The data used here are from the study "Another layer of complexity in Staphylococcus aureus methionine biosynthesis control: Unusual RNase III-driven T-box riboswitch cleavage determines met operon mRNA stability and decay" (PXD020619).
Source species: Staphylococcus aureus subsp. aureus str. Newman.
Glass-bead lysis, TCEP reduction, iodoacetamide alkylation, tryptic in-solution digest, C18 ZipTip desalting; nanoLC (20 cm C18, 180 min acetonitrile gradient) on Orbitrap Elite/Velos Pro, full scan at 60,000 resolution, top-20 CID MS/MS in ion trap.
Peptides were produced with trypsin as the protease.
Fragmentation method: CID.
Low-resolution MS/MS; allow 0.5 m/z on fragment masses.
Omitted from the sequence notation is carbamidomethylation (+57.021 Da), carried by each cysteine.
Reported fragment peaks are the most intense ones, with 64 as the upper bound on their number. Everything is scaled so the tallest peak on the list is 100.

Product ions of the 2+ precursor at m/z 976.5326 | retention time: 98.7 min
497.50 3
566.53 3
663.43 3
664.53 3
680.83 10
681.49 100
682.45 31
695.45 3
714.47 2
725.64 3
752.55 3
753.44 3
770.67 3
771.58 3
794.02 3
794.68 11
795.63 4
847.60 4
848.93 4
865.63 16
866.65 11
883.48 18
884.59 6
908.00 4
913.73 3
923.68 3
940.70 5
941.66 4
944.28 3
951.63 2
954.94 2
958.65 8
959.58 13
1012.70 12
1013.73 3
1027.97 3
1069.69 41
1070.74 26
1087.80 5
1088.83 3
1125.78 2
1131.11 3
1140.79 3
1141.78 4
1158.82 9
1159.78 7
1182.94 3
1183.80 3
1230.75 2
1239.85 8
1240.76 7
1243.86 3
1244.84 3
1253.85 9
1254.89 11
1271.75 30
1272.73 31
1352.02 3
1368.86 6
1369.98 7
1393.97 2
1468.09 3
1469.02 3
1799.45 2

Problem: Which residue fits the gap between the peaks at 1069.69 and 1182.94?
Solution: For a gap of 113.25, the match is leucine or isoleucine (L/I), with residue mass 113.08.

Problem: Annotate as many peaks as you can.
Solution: 681.49: y6, 1069.69: y10, 682.45: y6 13C, 1271.75: b13, 1070.74: y10 13C, 883.48: b9, 865.63: y8, 1012.70: y9, 866.65: y8 13C, 1254.89: b13-NH3, 794.68: y7, 1253.85: b13-H2O, 1158.82: b12, 1239.85: y12, 1159.78: b12 13C, 1240.76: y12 13C, 1087.80: b11, 940.70: b10, 795.63: y7 13C, 1141.78: b12-NH3, 847.60: y8-H2O, 1182.94: y11, 1088.83: b11 13C, 923.68: b10-NH3, 753.44: b8-NH3, 664.53: y6-NH3, 770.67: b8, 1013.73: y9 13C, 752.55: b8-H2O, 497.50: y4, 1140.79: b12-H2O, 1183.80: y11 13C, 663.43: y6-H2O, 1243.86: a13, 695.45: b7-H2O

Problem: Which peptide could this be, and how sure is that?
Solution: IAATQVEGIGFAIPSNEVK(+8.01)
Match confidence: 0.99